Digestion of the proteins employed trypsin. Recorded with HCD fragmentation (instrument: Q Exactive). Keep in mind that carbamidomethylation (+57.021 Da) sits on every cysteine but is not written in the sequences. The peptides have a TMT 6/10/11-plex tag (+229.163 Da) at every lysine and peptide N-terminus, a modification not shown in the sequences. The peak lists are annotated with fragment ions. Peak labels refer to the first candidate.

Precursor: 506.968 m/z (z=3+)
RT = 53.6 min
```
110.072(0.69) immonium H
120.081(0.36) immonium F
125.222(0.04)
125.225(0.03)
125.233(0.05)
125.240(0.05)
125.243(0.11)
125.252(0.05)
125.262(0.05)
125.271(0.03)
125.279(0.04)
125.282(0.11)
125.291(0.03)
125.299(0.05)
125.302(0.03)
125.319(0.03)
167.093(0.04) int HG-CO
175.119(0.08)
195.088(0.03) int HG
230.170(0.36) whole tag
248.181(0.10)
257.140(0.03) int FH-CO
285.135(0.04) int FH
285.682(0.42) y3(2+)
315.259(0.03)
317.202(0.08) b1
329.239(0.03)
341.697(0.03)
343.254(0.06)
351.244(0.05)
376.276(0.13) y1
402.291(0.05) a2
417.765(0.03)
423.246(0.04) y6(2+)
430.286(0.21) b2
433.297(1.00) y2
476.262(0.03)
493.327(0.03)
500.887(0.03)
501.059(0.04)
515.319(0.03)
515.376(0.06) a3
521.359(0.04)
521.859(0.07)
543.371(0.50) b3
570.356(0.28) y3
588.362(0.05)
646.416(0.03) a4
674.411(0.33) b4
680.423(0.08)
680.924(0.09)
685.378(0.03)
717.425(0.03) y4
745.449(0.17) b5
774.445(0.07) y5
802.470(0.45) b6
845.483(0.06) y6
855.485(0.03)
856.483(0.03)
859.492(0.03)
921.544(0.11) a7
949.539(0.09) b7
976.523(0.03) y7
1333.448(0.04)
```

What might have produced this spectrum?
#1 SLLMAGFHGK - almost certain, 99%

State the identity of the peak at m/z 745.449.
m/z 745.449 is identified as b5, representing the first 5 residues (SLLMA), charge 1+.

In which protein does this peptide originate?
Glycine N-methyltransferase (gnmt, A0A8C4ZDK1), residues 255 to 264.

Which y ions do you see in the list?
y1, y2, y3, y4, y5, y6 and y7.

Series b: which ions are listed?
b1, b2, b3, b4, b5, b6 and b7.